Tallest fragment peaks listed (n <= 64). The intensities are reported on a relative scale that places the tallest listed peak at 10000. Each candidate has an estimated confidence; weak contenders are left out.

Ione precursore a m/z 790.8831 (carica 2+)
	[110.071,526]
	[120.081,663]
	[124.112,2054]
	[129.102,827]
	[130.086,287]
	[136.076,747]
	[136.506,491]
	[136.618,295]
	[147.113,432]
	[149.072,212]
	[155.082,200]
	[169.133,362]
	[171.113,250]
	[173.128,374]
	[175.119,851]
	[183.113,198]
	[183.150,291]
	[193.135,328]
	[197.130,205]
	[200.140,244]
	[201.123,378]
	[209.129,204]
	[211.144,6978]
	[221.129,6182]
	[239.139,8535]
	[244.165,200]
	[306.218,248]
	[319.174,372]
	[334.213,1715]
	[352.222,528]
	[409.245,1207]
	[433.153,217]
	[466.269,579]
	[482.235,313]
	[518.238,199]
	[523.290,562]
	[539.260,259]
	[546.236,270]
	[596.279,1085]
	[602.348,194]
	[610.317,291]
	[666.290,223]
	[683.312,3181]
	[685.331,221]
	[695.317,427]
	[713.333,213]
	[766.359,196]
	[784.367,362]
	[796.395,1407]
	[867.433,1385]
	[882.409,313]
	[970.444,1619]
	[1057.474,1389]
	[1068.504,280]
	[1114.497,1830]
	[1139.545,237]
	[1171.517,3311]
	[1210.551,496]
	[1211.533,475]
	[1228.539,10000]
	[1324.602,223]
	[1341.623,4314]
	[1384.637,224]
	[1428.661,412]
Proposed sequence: IS(-h2o)IGGGSC(cam)AISGGYGSR
ID confidence: favoured
Observed mass: 1579.752 Da
Peak labels: 136.076 imm. Y, 175.119 y(1), 183.113 b(2), 319.174 y(3), 482.235 y(4), 539.260 y(5), 596.279 y(6), 666.290 y(7)-NH3, 683.312 y(7), 796.395 y(8), 867.433 y(9), 1114.497 y(11), 1171.517 y(12), 1228.539 y(13)

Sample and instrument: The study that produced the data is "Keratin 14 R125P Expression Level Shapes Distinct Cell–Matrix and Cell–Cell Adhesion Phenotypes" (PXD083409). Sample from Homo sapiens. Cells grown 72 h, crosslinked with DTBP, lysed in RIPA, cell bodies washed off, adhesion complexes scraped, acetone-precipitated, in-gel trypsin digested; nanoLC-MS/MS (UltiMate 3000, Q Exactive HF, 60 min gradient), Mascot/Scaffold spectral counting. The sample: material: integrin adhesion complexes from keratinocytes; time: 72 h culture; extract: DTBP-crosslinked integrin adhesion complex isolation, in-gel trypsin digestion. Proteins were digested with trypsin. MS/MS acquired on Q Exactive HF.